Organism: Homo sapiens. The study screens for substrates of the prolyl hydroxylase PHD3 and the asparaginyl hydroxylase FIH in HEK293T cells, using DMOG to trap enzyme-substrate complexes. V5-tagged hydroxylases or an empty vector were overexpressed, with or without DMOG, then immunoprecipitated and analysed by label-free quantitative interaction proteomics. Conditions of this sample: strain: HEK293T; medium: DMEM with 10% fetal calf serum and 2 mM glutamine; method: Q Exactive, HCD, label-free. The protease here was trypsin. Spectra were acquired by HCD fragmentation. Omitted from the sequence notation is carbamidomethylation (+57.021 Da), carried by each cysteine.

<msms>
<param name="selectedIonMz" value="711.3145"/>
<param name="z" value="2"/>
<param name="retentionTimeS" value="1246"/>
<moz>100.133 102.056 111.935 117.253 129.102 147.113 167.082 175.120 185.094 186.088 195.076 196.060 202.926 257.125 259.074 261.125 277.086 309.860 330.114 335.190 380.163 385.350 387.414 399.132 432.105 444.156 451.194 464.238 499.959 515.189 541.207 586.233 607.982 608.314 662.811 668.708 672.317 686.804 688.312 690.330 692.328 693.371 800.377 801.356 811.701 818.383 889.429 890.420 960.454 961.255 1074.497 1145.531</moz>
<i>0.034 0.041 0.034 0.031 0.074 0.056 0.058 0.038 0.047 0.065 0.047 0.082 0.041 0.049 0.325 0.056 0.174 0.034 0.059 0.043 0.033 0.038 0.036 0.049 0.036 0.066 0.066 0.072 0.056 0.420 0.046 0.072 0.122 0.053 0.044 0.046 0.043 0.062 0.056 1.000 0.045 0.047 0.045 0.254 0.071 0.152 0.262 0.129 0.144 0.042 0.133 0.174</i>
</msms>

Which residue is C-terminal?
That is lysine (K).

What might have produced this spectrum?
EM[Oxidation]ANAAQPEESTK (confident)

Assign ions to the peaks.
102.056	a1+
129.102	y1-H2O+
147.113	y1+
186.088	int. AN
257.125	int. ANA
259.074	b2-H2O+
277.086	b2+
330.114	b3-H2O+
335.190	y3+
444.156	b4-H2O+
464.238	y4+
515.189	b5-H2O+
586.233	b6-H2O+
672.317	y6-H2O+
690.330	y6+
800.377	y7-H2O+
801.356	y7-NH3+
818.383	y7+
889.429	y8+
960.454	y9+
1074.497	y10+
1145.531	y11+

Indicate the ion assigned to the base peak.
mz=690.330; ion=y6+; description=the last 6 residues (PEESTK), charge 1+

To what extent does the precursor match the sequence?
Error +0.3 ppm vs. calculated m/z 711.3143.

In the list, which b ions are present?
b2.